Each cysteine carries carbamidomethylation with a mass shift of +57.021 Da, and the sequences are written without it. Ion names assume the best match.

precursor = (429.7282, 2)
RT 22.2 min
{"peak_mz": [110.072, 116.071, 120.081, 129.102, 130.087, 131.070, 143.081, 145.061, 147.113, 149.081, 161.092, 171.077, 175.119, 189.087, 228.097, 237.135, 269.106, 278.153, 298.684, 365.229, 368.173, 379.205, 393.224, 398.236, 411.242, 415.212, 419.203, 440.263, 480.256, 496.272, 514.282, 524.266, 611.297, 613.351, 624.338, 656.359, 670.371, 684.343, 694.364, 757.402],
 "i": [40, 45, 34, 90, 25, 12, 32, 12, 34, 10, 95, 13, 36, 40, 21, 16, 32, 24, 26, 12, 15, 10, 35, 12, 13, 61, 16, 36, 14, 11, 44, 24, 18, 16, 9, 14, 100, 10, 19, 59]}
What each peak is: 147.113 [y1], 278.153 [y2], 415.212 [y3], 514.282 [y4], 613.351 [y5], 670.371 [y6], 757.402 [y7], 379.205 [y7 2+], 189.087 [b2], 129.102 [y1-H2O], 130.087 [y1-NH3], 496.272 [y4-H2O], 171.077 [b2-H2O], 228.097 [b3-H2O], 161.092 [a2], 145.061 [int. SG], 237.135 [int. VH], 269.106 [int. HM], 368.173 [int. VHM], 393.224 [int. GVVH], 110.072 [immonium H]
Suggested sequence: TSGVVHMK
ID confidence: 99%
Mods: none; Formula: C36H63N11O11S; Precursor mass error: -1.3 ppm; Share of listed intensity explained: 67%; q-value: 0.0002; Protein's organism: Homo sapiens

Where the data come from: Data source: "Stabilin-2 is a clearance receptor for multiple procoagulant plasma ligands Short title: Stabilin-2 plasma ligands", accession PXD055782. Taxon: Homo sapiens. Streptavidin bead pull-down of biotinylated proteins, on-bead DTT reduction, chloroacetamide alkylation, trypsin digestion, C18 desalting; nano-LC on 50 cm PepMap C18, 180 min gradient, Q Exactive HF data-dependent MS/MS. Sample conditions: material: cultured cells incubated with human plasma; treatment: human plasma and biotin (TurboID proximity labeling); extract: streptavidin pull-down of biotinylated proteins. The peptides result from digestion with trypsin. Acquired with HCD fragmentation.